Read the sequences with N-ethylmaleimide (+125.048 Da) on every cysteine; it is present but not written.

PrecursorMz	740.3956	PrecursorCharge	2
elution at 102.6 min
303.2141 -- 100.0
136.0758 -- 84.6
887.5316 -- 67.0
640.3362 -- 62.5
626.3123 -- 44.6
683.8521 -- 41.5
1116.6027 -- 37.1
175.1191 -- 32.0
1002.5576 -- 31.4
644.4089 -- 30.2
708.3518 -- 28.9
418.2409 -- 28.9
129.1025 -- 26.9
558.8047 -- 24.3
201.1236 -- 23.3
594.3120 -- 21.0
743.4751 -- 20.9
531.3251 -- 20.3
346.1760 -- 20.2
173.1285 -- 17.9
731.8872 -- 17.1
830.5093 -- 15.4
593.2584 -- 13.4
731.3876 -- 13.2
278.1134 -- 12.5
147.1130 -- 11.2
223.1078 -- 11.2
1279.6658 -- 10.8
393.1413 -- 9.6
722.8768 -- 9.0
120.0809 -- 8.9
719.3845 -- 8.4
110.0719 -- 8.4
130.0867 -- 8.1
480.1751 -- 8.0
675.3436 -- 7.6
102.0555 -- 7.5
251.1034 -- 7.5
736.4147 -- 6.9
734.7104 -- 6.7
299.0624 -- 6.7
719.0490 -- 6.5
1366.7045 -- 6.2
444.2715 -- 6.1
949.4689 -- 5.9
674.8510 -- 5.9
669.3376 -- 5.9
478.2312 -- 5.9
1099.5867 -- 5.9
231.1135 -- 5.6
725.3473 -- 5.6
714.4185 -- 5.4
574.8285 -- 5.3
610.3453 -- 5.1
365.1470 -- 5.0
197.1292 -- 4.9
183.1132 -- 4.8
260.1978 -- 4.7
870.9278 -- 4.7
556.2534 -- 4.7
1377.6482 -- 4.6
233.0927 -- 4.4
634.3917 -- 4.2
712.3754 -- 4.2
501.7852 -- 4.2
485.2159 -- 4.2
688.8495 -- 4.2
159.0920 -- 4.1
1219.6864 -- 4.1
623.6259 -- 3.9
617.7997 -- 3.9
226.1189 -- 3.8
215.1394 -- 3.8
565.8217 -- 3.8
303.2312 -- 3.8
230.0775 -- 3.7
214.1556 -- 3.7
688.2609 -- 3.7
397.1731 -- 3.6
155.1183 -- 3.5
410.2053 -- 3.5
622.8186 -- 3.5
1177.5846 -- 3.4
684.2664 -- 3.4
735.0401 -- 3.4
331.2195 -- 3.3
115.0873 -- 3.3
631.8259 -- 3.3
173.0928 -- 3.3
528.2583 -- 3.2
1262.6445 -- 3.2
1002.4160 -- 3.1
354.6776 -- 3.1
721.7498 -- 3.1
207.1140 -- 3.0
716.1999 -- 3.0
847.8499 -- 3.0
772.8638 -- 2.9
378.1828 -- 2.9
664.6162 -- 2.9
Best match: LSYNDGSVLIDKR
Estimated confidence: 99%
Alternatives: none in contention
Formula: C64H106N18O22
Theoretical neutral mass: 1478.7729 Da
Share of listed intensity explained: 68%
Bonds covered: 12 of 12
Matched peaks: immonium Y at 136.0758, a2 at 173.1285, y1 at 175.1191, b2-H2O at 183.1132, b2 at 201.1236, int(SY-CO) at 223.1078, int(ND) at 230.0775, int(SY-H2O) at 233.0927, int(SY) at 251.1034, int(YN) at 278.1134, y2 at 303.2141, b3-H2O at 346.1760, int(SYN) at 365.1470, int(YND) at 393.1413, y3 at 418.2409, y8++ at 444.2715, b4 at 478.2312, int(SYND) at 480.1751, y9++ at 501.7852, y4 at 531.3251, y10++ at 558.8047, b5 at 593.2584, y11-NH3++ at 631.8259, y11++ at 640.3362, y5 at 644.4089, y12-H2O++ at 674.8510, y12-NH3++ at 675.3436, y12++ at 683.8521, prec-H2O++ at 731.3876, prec-NH3++ at 731.8872, y6 at 743.4751, y7 at 830.5093, y8 at 887.5316, b9 at 949.4689, y9 at 1002.5576, y10 at 1116.6027, b11 at 1177.5846, y11-NH3 at 1262.6445, y11 at 1279.6658, y12 at 1366.7045

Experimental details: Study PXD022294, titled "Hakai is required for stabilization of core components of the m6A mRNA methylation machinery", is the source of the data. Sample species: Drosophila melanogaster. The sample: strain: S2R+; material: cells; genotype: control knockdown (lacZ dsRNA). Cleaved with trypsin. Peptides were fragmented with HCD and the spectra were recorded on Q Exactive Plus.